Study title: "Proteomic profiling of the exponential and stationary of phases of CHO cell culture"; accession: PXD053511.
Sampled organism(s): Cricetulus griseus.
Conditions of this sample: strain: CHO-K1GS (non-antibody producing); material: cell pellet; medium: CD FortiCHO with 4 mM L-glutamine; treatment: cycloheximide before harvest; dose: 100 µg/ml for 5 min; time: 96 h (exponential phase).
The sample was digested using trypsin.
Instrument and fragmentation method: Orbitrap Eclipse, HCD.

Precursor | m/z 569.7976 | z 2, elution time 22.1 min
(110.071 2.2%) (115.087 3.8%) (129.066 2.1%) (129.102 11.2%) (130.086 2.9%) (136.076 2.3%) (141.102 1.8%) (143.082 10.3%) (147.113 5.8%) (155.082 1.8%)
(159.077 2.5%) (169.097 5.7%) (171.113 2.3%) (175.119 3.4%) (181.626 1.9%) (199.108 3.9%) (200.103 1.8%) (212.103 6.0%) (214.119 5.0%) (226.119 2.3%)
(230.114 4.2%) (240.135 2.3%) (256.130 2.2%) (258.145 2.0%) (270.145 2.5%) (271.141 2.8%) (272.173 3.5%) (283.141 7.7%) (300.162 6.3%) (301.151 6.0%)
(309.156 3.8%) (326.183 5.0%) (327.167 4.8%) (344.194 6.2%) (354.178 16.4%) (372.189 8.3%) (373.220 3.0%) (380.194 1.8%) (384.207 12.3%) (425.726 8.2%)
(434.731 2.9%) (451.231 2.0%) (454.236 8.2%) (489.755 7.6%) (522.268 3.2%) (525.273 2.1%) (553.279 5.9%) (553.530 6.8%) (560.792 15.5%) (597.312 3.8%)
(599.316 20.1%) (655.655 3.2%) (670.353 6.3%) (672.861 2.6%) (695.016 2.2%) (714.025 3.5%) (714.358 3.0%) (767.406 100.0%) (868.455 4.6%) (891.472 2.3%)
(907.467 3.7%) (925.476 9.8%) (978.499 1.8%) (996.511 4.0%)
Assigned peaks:
- a(2), 115.087
- internal-AG, 129.066
- internal-PA-CO, 141.102
- b(2), 143.082
- internal-GT, 159.077
- internal-PA, 169.097
- internal-TP-CO, 171.113
- y(1), 175.119
- internal-TP, 199.108
- internal-AAG, 200.103
- internal-AGT-H2O, 212.103
- b(3), 214.119
- internal-AGT, 230.114
- internal-GTP, 256.130
- internal-TPA, 270.145
- b(4), 271.141
- y(2), 272.173
- internal-AAGT, 301.151
- y(6)-NH3^2, 327.167
- a(5), 344.194
- b(5)-H2O, 354.178
- b(5), 372.189
- y(3), 373.220
- y(7)^2, 384.207
- y(8)-H2O^2, 425.726
- y(8)^2, 434.731
- b(6)-H2O, 451.231
- y(9)-H2O^2, 454.236
- y(10)-H2O^2, 489.755
- b(7)-H2O, 522.268
- y(11)-H2O^2, 525.273
- prec-H2O^2, 560.792
- y(5), 599.316
- y(6), 670.353
- y(7), 767.406
- y(8), 868.455
- y(9)-H2O, 907.467
- y(9), 925.476
- y(10)-H2O, 978.499
- y(10), 996.511
Rank 1: AAAGTPAPETPR [secure]
PTMs: none | Formula: C48H79N15O17 | Calculated monoisotopic mass: 1137.5778 Da | Precursor mass error: +2.5 ppm | Backbone bonds with an ion: 9 of 11 | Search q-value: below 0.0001 | From protein: Scavenger receptor class F, member 2 (Scarf2, A0A8C2MXV0) | Species: Cricetulus griseus | Order taken from the database: P8-E9